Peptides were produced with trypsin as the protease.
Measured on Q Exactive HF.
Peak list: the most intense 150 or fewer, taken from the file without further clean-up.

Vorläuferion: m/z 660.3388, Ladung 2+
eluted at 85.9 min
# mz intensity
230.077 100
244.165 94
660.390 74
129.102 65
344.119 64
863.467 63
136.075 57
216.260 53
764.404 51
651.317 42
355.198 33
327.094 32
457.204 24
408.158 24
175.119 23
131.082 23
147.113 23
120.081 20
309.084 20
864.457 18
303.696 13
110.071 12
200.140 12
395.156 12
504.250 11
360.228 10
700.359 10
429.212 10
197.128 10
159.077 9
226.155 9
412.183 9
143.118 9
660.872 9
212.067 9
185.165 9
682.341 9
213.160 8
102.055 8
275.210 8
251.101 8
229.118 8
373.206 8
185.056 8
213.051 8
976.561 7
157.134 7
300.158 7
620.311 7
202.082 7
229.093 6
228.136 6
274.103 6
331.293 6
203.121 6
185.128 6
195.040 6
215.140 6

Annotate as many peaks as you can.
102.055 → E immonium
120.081 → F immonium
129.102 → y1-H2O
147.113 → y1
185.165 → internal IV-CO
200.140 → internal NI-CO
202.082 → a2
212.067 → b2-H2O
213.051 → b2-NH3
213.160 → internal IV
226.155 → y2-H2O
228.136 → internal NI
229.093 → internal NN
230.077 → b2
244.165 → y2
327.094 → b3-NH3
344.119 → b3
355.198 → y3-H2O
360.228 → internal VIF
373.206 → y3
408.158 → internal FME
429.212 → a4
457.204 → b4
504.250 → y4
651.317 → y5
764.404 → y6
863.467 → y7
976.561 → y8

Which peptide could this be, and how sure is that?
DNNIVIFMEPK
Conf.: 99%

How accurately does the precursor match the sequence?
Theory gives m/z 660.3368; the error is then +3.0 ppm.

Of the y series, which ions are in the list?
y1, y2, y3, y4, y5, y6, y7 and y8.